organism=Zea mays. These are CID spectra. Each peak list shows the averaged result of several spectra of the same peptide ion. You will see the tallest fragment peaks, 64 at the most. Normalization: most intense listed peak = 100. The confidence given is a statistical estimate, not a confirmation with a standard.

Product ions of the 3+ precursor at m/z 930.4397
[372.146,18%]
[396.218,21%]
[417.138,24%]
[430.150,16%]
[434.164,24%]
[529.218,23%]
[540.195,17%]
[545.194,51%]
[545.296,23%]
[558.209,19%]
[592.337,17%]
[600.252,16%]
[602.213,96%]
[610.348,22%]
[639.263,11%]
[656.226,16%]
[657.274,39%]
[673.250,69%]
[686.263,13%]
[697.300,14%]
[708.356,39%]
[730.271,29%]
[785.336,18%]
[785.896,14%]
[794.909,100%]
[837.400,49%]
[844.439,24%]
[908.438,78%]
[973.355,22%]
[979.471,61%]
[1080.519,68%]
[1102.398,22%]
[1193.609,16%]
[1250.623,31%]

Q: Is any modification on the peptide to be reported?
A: Yes, the peptide bears acetylation on the N-terminus.

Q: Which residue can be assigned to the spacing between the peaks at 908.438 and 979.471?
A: Difference 71.033, in line with alanine (A) (residue mass 71.037).

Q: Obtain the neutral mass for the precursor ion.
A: The value is 2788.297 Da, the product of (m/z − 1.00728) and 3.

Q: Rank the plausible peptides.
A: [Acetyl]-MDQQGAGGDAEVPAGLGLTAAEYEQLR
Chance of being right: 0.99

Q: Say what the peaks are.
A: 372.15 = int DQQ, 396.22 = int PAGLG, 417.14 = b3+, 545.19 = b4+, 545.30 = y4+, 602.21 = b5+, 656.23 = b6-NH3+, 673.25 = b6+, 708.36 = y5+, 730.27 = b7+, 785.90 = y15-H2O++, 794.91 = y15++, 837.40 = y6+, 844.44 = y16++, 908.44 = y7+, 973.36 = b10+, 979.47 = y8+, 1080.52 = y9+, 1102.40 = b11+, 1193.61 = y10+, 1250.62 = y11+

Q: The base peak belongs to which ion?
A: The peak at m/z 794.909 belongs to y15++, i.e. the last 15 residues (PAGLGLTAAEYEQLR), charge 2+.

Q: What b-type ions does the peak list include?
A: b3, b4, b5, b6, b7, b10 and b11.